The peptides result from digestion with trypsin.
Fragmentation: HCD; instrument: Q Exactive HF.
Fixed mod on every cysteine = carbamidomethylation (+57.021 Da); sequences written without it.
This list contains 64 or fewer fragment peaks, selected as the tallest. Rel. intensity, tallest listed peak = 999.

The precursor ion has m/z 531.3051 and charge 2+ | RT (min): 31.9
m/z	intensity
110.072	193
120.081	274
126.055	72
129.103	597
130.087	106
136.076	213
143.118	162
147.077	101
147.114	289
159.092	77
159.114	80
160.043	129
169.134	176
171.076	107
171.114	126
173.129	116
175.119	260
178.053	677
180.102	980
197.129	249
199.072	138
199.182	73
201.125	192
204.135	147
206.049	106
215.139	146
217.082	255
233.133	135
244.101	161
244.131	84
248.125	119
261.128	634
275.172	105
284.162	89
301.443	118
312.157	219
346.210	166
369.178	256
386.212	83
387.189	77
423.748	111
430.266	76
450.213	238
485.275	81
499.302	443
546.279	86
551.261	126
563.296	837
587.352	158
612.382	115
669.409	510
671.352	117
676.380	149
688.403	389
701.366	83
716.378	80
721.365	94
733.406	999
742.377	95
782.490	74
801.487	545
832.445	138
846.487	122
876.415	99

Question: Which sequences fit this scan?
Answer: {"LM[Oxidation]LTAAVAAGK": "99%"}

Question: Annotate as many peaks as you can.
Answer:
147.114  y1+
204.135  y2+
275.172  y3+
346.210  y4+
587.352  y7+
688.403  y8+
801.487  y9+
261.128  b2+
129.103  y1-H2O+
130.087  y1-NH3+
197.129  b2-CH4SO+
233.133  a2+
Probably mixed in: ESIGILM[Oxidation]QR, charge 2, m/z 531.78; its peaks: y1+ 175.119, b2+ 217.082, b4+ 387.189, y3+ 450.213, y4+ 563.296, y5+ 676.380, y6+ 733.406, y7+ 846.487